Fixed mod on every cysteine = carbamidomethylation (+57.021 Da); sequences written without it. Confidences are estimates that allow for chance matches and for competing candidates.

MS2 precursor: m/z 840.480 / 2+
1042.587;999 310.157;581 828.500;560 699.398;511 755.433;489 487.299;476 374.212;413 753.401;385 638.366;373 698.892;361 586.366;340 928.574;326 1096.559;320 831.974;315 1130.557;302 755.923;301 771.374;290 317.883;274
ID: LGLK[Biotin]DVELVLGAAR
Probability correct: 0.90
Molecular formula: C75H130N20O21S
Calculated monoisotopic mass: 1678.9440 Da
Explained intensity: 69%
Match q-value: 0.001
Measured neutral mass: 1678.945 Da
Residues the ladder does not order: L1-G2, E7-L8, G11-R14
Peaks accounted for: 374.212 y4, 487.299 y5, 586.366 y6, 638.366 b4, 698.892 y11^2, 699.398 y11^2 iso1, 753.401 b5, 755.433 y12^2, 828.500 y8, 831.974 precursor-17^2, 1042.587 y10

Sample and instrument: The biological material was derived from Myxococcus xanthus. Conditions of this sample: material: cells; treatment: biotin 100 µM and cephalexin 35 µg/ml; time: 4 h; medium: 1% CTT liquid medium; extract: streptavidin enrichment of biotinylated proteins, on-bead tryptic digest. Digestion protease: trypsin. Acquisition: HCD on Orbitrap Exploris 480.